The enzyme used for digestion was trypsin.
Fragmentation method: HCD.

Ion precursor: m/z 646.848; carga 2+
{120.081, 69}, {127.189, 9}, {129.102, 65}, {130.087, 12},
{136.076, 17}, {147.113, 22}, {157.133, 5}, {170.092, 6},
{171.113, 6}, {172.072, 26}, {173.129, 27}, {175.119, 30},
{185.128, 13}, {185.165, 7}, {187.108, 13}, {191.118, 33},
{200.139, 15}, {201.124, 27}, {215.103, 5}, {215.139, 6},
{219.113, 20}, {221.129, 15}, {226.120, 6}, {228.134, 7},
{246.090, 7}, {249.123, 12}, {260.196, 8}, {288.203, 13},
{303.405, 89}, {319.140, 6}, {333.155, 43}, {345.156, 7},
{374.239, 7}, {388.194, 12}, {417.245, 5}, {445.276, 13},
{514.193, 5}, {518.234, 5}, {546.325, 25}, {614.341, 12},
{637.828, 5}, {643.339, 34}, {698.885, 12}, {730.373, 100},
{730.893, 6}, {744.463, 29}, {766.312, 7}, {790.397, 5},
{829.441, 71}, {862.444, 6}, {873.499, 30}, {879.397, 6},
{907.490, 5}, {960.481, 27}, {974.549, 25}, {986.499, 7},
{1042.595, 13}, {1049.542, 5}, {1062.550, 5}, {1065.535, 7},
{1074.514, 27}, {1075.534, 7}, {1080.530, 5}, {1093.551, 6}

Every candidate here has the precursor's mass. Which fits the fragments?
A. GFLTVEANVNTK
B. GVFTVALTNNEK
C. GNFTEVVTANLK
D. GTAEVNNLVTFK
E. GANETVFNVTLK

(C)

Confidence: near certain, 99%
Peak labels: imm. F 120.081; y1-H2O+ 129.102; y1-NH3+ 130.087; y1+ 147.113; b2+ 172.072; y2+ 260.196; b3+ 319.140; y3+ 374.239; y4+ 445.276; y5+ 546.325; y7+ 744.463; y8+ 873.499; y9+ 974.549